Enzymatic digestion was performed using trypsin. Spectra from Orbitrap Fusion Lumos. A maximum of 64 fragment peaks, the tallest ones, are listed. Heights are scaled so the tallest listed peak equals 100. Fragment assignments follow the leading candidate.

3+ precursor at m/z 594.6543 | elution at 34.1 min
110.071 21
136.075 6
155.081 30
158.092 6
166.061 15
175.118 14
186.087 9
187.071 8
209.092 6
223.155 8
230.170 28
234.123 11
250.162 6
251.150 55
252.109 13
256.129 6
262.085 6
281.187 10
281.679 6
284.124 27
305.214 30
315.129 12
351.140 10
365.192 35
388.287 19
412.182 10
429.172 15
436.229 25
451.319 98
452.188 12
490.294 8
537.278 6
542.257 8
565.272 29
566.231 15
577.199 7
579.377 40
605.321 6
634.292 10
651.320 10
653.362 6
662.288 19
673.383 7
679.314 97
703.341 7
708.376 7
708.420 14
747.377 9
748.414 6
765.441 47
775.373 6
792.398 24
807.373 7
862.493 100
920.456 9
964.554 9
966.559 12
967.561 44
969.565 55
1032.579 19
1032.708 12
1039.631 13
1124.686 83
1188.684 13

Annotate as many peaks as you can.
110.071 is imm(H), 155.081 is int. PG, 158.092 is int. NA-CO, 186.087 is int. NA, 187.071 is int. GE, 223.155 is a2, 251.150 is b2, 252.109 is int. HN, 281.679 is y2-NH3^2+, 284.124 is int. PGE, 305.214 is tag ion, 315.129 is int. NAE, 365.192 is b3, 412.182 is int. QPGE, 429.172 is int. NAEN, 436.229 is b4, 451.319 is y1, 452.188 is int. HNAE, 537.278 is a5, 565.272 is b5, 579.377 is y2, 651.320 is a6, 662.288 is b6-NH3, 679.314 is b6, 708.420 is y3, 748.414 is y4-NH3, 765.441 is y4, 775.373 is b7-NH3, 792.398 is b7, 862.493 is y5, 920.456 is b8

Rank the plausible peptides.
IHNAENIQPGEQK(+304.21)
Probability correct: 99%

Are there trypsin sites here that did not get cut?
None present.

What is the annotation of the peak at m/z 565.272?
At m/z 565.272 the ion is b5, which denotes the first 5 residues (IHNAE), charge 1+.

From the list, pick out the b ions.
b2, b3, b4, b5, b6, b7 and b8.

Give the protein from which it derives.
Eukaryotic translation initiation factor 4 gamma 1 (Eif4g1, Q6NZJ6), residues 585 to 597.